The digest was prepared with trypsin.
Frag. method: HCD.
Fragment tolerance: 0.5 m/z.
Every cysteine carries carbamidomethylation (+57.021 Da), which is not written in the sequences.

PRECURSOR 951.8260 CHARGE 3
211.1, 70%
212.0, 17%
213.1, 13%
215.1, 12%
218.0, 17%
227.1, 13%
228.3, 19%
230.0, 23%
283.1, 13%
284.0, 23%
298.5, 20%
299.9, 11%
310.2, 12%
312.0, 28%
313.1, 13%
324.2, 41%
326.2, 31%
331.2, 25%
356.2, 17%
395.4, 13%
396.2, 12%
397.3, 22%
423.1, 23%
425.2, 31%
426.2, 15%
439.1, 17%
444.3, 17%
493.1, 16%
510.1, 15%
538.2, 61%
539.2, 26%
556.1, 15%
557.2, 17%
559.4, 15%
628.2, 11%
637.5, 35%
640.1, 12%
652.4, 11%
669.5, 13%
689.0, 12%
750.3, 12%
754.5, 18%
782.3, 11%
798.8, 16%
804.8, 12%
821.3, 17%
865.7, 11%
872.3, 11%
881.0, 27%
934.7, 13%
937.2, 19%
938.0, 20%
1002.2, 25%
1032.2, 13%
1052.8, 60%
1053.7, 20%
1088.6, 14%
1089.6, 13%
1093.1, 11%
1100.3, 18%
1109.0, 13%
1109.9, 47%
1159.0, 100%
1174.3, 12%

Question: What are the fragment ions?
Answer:
y2 +AK: 218.0
y3 +I: 331.2
y4 +L: 444.3
y5 +D: 559.4
y7 +MM: 821.3
y15++: 881.0
y17++ +EL: 1002.2
y18++ +T: 1052.8
y19++ +L: 1109.0
y20++ +V: 1159.0
b2 +VD: 215.1
b3 +P: 312.0
b4 +L: 425.2
b5 +I: 538.2
b6 +V: 637.5
b7 +L: 750.3
a3: 284.0
b5 isotope: 539.2

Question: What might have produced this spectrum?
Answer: VDPLIVLTELQACHTVQDMMDLIAK (confident)

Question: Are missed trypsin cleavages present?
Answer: Zero.

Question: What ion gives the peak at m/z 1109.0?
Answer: That peak, m/z 1109.0, is y19++: the last 19 residues (LTELQACHTVQDMMDLIAK), charge 2+.

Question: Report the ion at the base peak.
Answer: Peak at m/z 1159.0, assigned y20++: the last 20 residues (VLTELQACHTVQDMMDLIAK), charge 2+.